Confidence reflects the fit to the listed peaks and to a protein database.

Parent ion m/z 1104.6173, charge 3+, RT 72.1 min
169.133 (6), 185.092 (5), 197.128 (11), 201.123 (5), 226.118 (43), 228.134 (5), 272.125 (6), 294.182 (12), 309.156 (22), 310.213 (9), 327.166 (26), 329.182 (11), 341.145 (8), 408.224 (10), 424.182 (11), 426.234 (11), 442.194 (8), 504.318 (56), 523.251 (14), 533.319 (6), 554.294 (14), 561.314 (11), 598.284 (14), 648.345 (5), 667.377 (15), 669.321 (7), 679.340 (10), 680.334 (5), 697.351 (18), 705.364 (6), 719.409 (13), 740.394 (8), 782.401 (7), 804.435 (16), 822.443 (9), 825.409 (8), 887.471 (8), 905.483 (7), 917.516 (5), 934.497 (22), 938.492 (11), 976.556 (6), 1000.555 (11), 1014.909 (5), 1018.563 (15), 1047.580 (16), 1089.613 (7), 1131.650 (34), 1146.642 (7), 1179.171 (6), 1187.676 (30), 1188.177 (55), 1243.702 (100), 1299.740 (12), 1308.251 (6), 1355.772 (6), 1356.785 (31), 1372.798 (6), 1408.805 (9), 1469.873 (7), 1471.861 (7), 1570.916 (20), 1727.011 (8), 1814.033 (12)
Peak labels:
  294.182 y(2) +FK
  504.318 y(4) +PL
  719.409 y(6) +SQ
  934.497 y(8) +SQ
  1047.580 y(9) +L
  1146.642 y(10) +V
  1243.702 y(11) +P
  1356.785 y(12) +L
  1469.873 y(13) +I
  1570.916 y(14) +T
  1727.011 y(16) +GV
  1814.033 y(17) +S
  1089.613 y(21)^2
  1187.676 y(23)^2 +PV
  1308.251 y(25)^2 +QI
  272.125 b(3) +GVD
  598.284 b(6) +PQT
  697.351 b(7) +V
  825.409 b(8) +Q
  938.492 b(9) +I
  1179.171 y(23)-NH3^2
  1299.740 y(25)-NH3^2
  679.340 b(7)-H2O
  169.133 int. PV-CO
  197.128 int. PV
  201.123 int. TV
  226.118 int. PQ
  228.134 int. VQ
  309.156 int. PQT-H2O
  310.213 int. IPV
  327.166 int. PQT
  329.182 int. QTV
  341.145 int. DPQ
  426.234 int. PQTV
  442.194 int. DPQT
  554.294 int. PQTVQ
  561.314 int. PVIGGH
  667.377 int. PQTVQI
  1188.177 y(23)^2+i
Likeliest peptide: GVDPQTVQIPVIGGHSGVTILPVLSQSQPLFK
ID confidence: 99%
Modified residues: none
Calculated monoisotopic mass: 3310.8289 Da
Backbone bonds with an ion: 18 of 31
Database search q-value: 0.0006
Protein match: Malate dehydrogenase, mitochondrial (Mdh2, Q9VEB1)
Protein positions: 186-217
Observed mass: 3310.830 Da
Specificity: one end was not made by the enzyme

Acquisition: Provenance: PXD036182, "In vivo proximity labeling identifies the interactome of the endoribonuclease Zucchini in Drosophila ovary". The sample derives from Drosophila melanogaster. The sample: material: ovary; genotype: transgenic Zucchini-TurboID; treatment: bait: Zucchini-TurboID; extract: streptavidin-enriched biotinylated peptides. Cleavage enzyme: trypsin. Precursors were fragmented using HCD; instrument: Orbitrap Eclipse.